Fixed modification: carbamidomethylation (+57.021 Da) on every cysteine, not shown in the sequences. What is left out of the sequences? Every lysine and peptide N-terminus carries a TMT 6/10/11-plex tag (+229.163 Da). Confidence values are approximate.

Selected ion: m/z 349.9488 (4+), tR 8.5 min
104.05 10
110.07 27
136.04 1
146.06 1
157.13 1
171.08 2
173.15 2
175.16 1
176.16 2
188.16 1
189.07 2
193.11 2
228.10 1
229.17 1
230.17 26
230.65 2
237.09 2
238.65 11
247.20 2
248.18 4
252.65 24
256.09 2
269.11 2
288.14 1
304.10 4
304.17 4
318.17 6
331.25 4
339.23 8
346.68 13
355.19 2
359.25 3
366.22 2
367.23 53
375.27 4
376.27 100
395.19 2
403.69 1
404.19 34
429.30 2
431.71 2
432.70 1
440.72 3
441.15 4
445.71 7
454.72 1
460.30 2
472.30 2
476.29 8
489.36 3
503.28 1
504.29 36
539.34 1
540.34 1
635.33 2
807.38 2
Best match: HHMGDTLK (99%)
PTMs: only the fixed ones; Calculated mass: 1395.7698 Da; Precursor error: -2.7 ppm; Intensity explained: 84%; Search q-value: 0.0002; Protein match: Putative mRNA transport regulator (Mtr10) protein (CTHT_0038270, G0S8J1); Protein's organism: Chaetomium thermophilum; Precursor neutral mass: 1395.766 Da; Order not fixed by the main ion series: none
Annotated peaks: y1+ = 376.27, y2+ = 489.36, b1+ = 367.23, b2+ = 504.29, b2++ = 252.65, b3+ = 635.33, b3++ = 318.17, b4++ = 346.68, b5+ = 807.38, b5++ = 404.19, b6++ = 454.72, y1-NH3+ = 359.25, b5-H2O++ = 395.19, b6-H2O++ = 445.71, a1+ = 339.23, a2+ = 476.29, int(MG) = 189.07, int(HM) = 269.11, int(MGD) = 304.10, int(HMGD) = 441.15, immonium M = 104.05, immonium H = 110.07, tag ion = 230.17

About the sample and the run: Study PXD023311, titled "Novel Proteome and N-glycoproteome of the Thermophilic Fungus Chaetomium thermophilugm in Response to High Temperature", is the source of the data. Sample source (organism): Thermochaetoides thermophila. Experimental condition: strain: CGMCC 3.17990; material: mycelium; medium: CCM medium; time: 3 days growth; temperature: 30, 50 and 55 °C mixed in one TMT set; fraction: 3. Enzyme used for proteolysis: trypsin. MS/MS on Q Exactive Plus, fragmentation by HCD.